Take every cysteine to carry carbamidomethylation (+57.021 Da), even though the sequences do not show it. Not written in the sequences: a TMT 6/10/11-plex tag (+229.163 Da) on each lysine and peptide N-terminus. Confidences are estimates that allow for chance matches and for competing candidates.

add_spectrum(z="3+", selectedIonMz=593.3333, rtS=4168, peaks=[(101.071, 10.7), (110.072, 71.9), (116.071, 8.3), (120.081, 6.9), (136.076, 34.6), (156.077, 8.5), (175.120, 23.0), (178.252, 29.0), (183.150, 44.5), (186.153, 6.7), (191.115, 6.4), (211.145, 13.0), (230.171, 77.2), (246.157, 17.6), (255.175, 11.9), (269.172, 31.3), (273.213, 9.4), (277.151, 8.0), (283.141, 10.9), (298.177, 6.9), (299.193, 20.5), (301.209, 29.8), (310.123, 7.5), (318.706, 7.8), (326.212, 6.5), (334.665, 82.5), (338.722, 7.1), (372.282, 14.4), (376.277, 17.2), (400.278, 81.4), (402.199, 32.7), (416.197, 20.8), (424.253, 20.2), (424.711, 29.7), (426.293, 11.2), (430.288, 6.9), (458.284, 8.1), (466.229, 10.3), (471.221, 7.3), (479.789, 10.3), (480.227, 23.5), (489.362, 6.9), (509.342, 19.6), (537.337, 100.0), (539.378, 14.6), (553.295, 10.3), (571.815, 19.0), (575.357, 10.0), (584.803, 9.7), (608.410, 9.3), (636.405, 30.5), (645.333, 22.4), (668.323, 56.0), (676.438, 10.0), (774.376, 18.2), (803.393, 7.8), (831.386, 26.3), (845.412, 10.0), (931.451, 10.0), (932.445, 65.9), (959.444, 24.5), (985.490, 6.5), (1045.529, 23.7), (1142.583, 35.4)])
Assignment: AVHVPLSAEAQAEAR (firm, 99%)
Modifications: only the fixed ones
Precursor error: +5.4 ppm
Share of listed intensity explained: 54%
Cleavages seen: 11 of 14
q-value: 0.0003
From protein: DNA-directed RNA polymerase subunit beta' (rpoC, Q250N9)
Location: 462-476
Order taken from the database: A10-E13
Identified fragments:
175.120  y1
246.157  y2
645.333  y6
774.376  y7
845.412  y8
932.445  y9
1045.529  y10
1142.583  y11
301.209  b1
400.278  b2
537.337  b3
269.172  b3²⁺
636.405  b4
318.706  b4²⁺
458.284  b7-H2O²⁺
273.213  a1
372.282  a2
509.342  a3
608.410  a4
183.150  int. PL-CO
211.145  int. PL
298.177  int. PLS
101.071  imm. Q
110.072  imm. H
230.171  tag ion

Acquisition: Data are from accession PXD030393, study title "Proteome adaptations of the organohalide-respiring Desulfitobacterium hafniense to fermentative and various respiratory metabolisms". Sample origin: Desulfitobacterium hafniense DCB-2. Sample conditions: strain: DCB-2; material: cells; extract: OFF-Gel peptide fraction; fraction: 05. The proteins had been digested by trypsin. Recorded with HCD fragmentation (instrument: Orbitrap Fusion Lumos).